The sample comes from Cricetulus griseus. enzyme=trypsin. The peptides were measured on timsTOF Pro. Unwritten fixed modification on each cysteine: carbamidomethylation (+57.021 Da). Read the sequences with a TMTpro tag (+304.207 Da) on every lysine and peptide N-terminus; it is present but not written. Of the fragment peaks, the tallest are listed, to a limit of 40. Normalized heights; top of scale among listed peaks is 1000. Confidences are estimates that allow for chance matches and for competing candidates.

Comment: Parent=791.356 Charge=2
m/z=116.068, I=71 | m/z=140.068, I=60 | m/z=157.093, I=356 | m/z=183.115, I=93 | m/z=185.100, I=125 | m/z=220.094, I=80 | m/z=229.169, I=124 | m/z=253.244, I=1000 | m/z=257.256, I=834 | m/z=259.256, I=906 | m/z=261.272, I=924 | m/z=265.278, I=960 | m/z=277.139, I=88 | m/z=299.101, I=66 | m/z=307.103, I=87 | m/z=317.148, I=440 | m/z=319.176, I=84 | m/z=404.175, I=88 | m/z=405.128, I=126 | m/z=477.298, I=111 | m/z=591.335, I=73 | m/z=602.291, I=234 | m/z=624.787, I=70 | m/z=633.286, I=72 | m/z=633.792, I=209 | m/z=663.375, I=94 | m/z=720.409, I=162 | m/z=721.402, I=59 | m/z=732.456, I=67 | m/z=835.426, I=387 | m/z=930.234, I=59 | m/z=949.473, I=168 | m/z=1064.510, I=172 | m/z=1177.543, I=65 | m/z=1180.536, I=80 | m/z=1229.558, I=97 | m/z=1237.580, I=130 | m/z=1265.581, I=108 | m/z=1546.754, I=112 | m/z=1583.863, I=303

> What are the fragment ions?
y2 +SN 220.094; y3 +P 317.148; y4 +S 404.175; b2 +AT 477.298; b3 +W 663.375; b4 +G 720.409; b5 +D 835.426; b7 +GG 949.473; b8 +D 1064.510; b10 +NS 1265.581; a10 1237.580

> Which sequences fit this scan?
- ATWGDGGDNSPSN - near certain

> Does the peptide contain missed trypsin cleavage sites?
No.

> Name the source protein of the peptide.
Synaptosomal-associated protein (A0A8C2N1W2), residues 112 to 124; the same sequence is also encoded elsewhere (other genes: 3).